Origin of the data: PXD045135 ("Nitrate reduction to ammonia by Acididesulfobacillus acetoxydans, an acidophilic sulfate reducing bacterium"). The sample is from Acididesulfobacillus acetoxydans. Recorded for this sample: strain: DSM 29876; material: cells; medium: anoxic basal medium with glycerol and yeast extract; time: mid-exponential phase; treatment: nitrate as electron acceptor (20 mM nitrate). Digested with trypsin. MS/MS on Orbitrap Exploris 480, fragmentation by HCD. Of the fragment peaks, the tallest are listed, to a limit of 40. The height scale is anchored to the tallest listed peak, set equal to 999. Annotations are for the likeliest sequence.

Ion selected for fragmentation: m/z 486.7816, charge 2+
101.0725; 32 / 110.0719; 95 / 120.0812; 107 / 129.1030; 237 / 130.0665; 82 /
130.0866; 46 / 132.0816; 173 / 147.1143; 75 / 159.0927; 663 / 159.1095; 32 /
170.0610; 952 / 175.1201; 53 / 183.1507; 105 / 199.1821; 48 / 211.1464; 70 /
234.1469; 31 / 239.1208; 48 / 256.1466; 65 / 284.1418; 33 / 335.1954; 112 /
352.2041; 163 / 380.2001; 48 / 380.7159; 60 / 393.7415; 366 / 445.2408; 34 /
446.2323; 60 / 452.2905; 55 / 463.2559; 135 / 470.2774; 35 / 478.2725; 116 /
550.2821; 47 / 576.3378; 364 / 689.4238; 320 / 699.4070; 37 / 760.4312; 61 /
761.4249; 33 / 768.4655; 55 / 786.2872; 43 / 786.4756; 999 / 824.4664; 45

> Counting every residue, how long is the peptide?
It contains 8 residues.

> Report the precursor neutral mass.
First m/z − 1.00728, then × 2: 971.549 Da.

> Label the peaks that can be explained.
147.1143 -> y1 +K, 234.1469 -> y2 +S, 335.1954 -> y3 +T, 463.2559 -> y4 +Q, 576.3378 -> y5 +I, 689.4238 -> y6 +L, 786.4756 -> y7 +P, 393.7415 -> y7++, 284.1418 -> b2 +WP, 129.1030 -> y1-H2O, 130.0866 -> y1-NH3, 445.2408 -> y4-H2O, 446.2323 -> y4-NH3, 768.4655 -> y7-H2O, 256.1466 -> a2, 478.2725 -> precursor-NH3++, 183.1507 -> int(PL-CO), 211.1464 -> int(PL), 452.2905 -> int(PLIQ), 101.0725 -> imm(Q), 159.0927 -> imm(W)

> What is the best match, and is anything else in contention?
WPLIQTSK
Posterior probability: 99%

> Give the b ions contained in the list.
b2.

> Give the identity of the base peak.
The signal at m/z 786.4756 is annotated y7: the last 7 residues (PLIQTSK), charge 1+.